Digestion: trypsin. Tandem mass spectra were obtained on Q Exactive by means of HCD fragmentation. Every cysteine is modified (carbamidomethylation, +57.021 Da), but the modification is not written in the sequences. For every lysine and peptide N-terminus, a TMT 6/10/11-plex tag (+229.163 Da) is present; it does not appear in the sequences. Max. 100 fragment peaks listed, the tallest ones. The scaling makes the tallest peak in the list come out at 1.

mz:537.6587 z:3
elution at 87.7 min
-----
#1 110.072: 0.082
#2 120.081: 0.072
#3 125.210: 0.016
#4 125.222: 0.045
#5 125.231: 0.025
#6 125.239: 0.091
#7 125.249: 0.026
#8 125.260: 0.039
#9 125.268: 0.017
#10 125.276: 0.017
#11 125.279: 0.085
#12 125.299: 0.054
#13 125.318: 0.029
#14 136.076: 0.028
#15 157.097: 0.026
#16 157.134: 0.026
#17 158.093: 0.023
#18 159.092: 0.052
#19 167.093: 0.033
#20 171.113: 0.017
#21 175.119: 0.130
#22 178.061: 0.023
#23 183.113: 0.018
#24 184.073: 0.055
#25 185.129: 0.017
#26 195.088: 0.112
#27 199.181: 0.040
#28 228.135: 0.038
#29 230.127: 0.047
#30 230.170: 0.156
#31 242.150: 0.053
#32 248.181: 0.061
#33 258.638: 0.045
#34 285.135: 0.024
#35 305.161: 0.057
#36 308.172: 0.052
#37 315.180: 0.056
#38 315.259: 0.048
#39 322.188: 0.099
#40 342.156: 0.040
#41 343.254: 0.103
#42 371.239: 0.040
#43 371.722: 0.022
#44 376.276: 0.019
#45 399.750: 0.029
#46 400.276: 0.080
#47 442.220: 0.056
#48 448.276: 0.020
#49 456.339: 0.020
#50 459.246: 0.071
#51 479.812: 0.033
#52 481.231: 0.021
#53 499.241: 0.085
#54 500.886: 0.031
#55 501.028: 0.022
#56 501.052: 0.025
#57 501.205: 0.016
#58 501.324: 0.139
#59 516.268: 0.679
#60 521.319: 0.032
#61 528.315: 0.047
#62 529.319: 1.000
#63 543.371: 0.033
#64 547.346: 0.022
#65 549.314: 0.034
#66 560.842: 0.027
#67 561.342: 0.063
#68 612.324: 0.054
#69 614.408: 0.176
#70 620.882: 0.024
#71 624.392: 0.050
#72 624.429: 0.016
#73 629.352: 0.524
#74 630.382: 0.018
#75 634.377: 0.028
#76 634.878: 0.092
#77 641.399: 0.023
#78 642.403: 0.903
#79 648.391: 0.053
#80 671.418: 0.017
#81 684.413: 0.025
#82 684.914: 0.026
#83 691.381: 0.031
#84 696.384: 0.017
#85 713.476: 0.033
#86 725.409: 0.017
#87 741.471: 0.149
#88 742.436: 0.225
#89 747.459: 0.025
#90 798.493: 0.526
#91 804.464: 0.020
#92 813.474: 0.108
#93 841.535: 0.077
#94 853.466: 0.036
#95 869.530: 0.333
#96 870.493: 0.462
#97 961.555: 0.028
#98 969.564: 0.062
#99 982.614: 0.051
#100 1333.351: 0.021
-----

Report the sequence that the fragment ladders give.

With a charge of 3+, the precursor at m/z 537.6587 amounts to 1609.954 Da as a neutral molecule.

The y-ion series, read from the C-terminus, with a start of 19.018 (water plus a proton):
y1 175.119: +156.101 = R
y2 322.188: +147.069 = F
y3 459.246: +137.058 = H
y4 516.268: +57.022 = G
y5 629.352: +113.084 = L/I
y6 742.436: +113.084 = L/I
y7 813.474: +71.038 = A
y8 870.493: +57.019 = G
y9 969.564: +99.071 = V
Gap from the last y ion to MH+: 641.40 = an open gap

b ions read from the N-terminal end; the starting point is a proton (1.007):
b1 343.254: +342.247 = L/I with the terminal +229.16
b2 400.276: +57.022 = G
b3 529.319: +129.043 = E
b4 642.403: +113.084 = L/I
b5 741.471: +99.068 = V
b6 798.493: +57.022 = G
b7 869.530: +71.037 = A
b8 982.614: +113.084 = L/I

Calculated mass 1609.951 Da; matched peptide IGELVGALLGHFR. The masses do not tell L from I, so that choice is not read from the ladders.

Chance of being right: 99%
Labelled peaks: 529.319 b3; 642.403 b4; 516.268 y4; 798.493 b6; 629.352 y5; 870.493 y8; 869.530 b7; 742.436 y6; 614.408 a4; 230.170 whole tag; 741.471 b5; 501.324 a3; 175.119 y1; 195.088 GH internal; 813.474 y7; 343.254 b1; 322.188 y2; 499.241 y4-NH3; 110.072 imm(H); 400.276 b2; 841.535 a7; 120.081 imm(F); 459.246 y3; 969.564 y9; 305.161 y2-NH3; 315.180 y5^2; 442.220 y3-NH3; 612.324 y5-NH3; 242.150 GAL internal; 308.172 LGH internal; 982.614 b8; 624.392 b4-H2O; 315.259 a1; 230.127 y3^2; 258.638 y4^2; 342.156 GHF internal; 228.135 VGA internal; 853.466 y8-NH3; 713.476 a5; 167.093 GH-CO internal; 157.097 VG internal; 157.134 AL-CO internal; 285.135 HF internal; 158.093 y1-NH3; 371.722 y6^2; 725.409 y6-NH3; 171.113 LG internal; 185.129 AL internal